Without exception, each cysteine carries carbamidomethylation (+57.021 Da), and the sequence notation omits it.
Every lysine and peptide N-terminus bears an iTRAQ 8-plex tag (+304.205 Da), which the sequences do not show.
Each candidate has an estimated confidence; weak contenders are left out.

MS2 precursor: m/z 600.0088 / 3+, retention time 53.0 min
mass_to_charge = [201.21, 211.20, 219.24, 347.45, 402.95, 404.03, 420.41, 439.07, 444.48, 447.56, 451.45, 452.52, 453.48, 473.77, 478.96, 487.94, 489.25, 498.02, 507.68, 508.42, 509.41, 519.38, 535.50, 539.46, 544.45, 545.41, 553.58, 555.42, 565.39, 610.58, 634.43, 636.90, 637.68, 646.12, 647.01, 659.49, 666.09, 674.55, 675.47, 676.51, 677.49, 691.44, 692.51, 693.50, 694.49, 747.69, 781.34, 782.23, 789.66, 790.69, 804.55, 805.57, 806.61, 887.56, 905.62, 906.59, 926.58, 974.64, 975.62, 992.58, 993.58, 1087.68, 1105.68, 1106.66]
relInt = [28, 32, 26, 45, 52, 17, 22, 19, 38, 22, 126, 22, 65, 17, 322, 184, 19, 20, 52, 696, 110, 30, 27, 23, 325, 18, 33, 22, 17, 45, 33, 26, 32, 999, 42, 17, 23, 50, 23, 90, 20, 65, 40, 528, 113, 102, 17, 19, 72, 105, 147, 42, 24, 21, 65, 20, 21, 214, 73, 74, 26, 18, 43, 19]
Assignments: 451.45: y1; 508.42: y2; 693.50: y4; 347.45: y4^2+; 447.56: y6^2+; 498.02: y7^2+; 420.41: b1; 519.38: b2; 634.43: b3; 691.44: b4; 804.55: b5; 905.62: b6; 453.48: b6^2+; 992.58: b7; 1105.68: b8; 610.58: b9^2+; 646.12: b10^2+; 676.51: y4-NH3; 887.56: b6-H2O; 974.64: b7-H2O; 487.94: b7-H2O^2+; 544.45: b8-H2O^2+; 636.90: b10-H2O^2+; 452.52: y1 iso1; 509.41: y2 iso1; 677.49: y4-NH3 iso1; 694.49: y4 iso1; 805.57: b5 iso1; 906.59: b6 iso1; 975.62: b7-H2O iso1; 993.58: b7 iso1; 1106.66: b8 iso1
Putative peptide: DVDGLTSINAGK
How sure: 99%
Also possible: none
Formula: C63[13C]14H132N20[15N]2O26
Explained intensity: 76%
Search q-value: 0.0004

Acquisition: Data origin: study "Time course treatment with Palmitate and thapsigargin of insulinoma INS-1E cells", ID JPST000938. The sample was sourced from Rattus rattus. Sample conditions: material: INS-1E insulinoma cells; strain: INS-1E. The digesting enzyme was trypsin. Acquired on LTQ Orbitrap Velos with CID. Low-resolution MS/MS; allow 0.5 m/z on fragment masses.